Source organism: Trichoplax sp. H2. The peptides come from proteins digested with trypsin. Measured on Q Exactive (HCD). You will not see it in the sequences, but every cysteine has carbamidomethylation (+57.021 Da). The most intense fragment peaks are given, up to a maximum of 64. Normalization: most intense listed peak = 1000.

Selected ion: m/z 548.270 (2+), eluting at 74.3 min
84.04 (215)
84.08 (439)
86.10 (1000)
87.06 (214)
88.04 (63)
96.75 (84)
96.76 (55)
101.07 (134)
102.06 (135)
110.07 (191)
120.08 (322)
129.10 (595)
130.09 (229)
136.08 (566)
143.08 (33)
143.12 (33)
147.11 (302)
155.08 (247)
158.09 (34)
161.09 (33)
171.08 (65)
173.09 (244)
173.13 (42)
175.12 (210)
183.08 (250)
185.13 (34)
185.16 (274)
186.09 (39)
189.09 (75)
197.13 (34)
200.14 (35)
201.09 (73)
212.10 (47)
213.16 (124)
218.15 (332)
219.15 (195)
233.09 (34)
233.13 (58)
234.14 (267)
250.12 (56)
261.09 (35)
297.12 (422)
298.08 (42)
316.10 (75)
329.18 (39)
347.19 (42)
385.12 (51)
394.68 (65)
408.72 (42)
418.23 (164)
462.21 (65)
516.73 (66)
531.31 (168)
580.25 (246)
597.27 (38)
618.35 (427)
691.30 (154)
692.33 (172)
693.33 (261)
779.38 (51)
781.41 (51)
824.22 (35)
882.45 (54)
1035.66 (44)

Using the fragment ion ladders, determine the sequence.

Precursor record: m/z 548.270 | charge 2+ | neutral mass 1094.525 Da.

y ions: C-terminus first, starting mass water plus a proton (19.018):
y1 147.11: +128.09 = K
y2 218.15: +71.04 = A
y3 347.19: +129.04 = E
y4 418.23: +71.04 = A
y5 531.31: +113.08 = L/I
y6 618.35: +87.04 = S
y7 781.41: +163.06 = Y
Delta (MH+ - last y): 314.12 = maybe Q + W; order not shown

From these steps alone: [gap 314.12]YSLAEAK. Any L could be I.

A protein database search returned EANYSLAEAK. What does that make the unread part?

314.12 Da is EAN, whose residues add up to 314.123.
Total: 1094.524 Da calculated, 1094.525 Da from the precursor.

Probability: 0.99
Assignments: 147.11 y(1)+ | 218.15 y(2)+ | 347.19 y(3)+ | 418.23 y(4)+ | 531.31 y(5)+ | 618.35 y(6)+ | 781.41 y(7)+ | 201.09 b(2)+ | 129.10 y(1)-H2O+ | 130.09 y(1)-NH3+ | 200.14 y(2)-H2O+ | 329.18 y(3)-H2O+ | 183.08 b(2)-H2O+ | 297.12 b(3)-H2O+ | 102.06 a(1)+ | 173.09 a(2)+ | 158.09 internal-AN-CO | 185.13 internal-LA | 186.09 internal-AN | 84.04 imm E-H2O | 84.08 imm K-NH3 | 86.10 imm L/I | 87.06 imm N | 136.08 imm Y